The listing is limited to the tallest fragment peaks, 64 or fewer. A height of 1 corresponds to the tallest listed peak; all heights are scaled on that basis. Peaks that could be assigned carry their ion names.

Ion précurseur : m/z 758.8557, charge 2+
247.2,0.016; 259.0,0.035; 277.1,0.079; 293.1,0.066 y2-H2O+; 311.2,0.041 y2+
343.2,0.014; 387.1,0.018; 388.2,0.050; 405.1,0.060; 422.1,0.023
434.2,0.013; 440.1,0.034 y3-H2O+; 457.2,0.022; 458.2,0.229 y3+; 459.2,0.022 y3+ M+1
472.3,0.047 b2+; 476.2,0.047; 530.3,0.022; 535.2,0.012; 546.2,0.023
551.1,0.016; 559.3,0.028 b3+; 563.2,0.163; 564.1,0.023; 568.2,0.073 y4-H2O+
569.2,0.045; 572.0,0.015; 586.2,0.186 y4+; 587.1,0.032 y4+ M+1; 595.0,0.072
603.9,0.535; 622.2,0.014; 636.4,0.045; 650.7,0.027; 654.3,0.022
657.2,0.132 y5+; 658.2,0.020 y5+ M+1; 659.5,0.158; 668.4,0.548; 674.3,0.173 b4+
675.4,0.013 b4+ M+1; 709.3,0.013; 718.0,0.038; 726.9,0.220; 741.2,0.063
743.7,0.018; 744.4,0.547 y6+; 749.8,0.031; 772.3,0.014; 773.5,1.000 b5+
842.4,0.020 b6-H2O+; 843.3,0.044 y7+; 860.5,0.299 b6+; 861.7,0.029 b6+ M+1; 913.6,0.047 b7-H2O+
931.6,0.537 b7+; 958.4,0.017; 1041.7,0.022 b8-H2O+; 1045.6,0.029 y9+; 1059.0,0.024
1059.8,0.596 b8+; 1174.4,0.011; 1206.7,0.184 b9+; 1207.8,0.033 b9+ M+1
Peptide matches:
  [TMT6plex]-LESDVSAQM[Oxidation]EY, 99%
Modified residues: a TMT 6/10/11-plex tag on the N-terminus and oxidation on M9
Chemical formula: C61[13C]4H102N13[15N]O25S
Precursor error: +0.2 ppm
Bonds covered: 8 of 10
Protein: Fibrinogen beta chain (FGB, P02675)
Protein's organism: Homo sapiens
Observed mass: 1515.697 Da
Cleavage: one end was not made by the enzyme
Order not shown by the fragments: L1-E2, E10-Y11

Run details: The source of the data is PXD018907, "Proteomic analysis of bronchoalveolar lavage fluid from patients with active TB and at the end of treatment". Organism: Homo sapiens. BALF supernatant filtered, concentrated, albumin/IgG depleted, acetone precipitated, FASP trypsin digestion, TMT 10-plex labelling, pooled, C18 StageTip high-pH fractionation (10 fractions); nanoLC C18, Orbitrap Fusion Lumos, positive DDA SPS-MS3. Conditions of this sample: material: bronchoalveolar lavage fluid supernatant; mixed groups: active TB pretreatment and end of treatment in one TMT set; extract: albumin and IgG depleted, C18 StageTip fractionated peptides; fraction: fraction 1. Enzyme used for proteolysis: trypsin. Acquired on Orbitrap Fusion Lumos with CID. The fragment scans are low resolution (about ±0.5 m/z).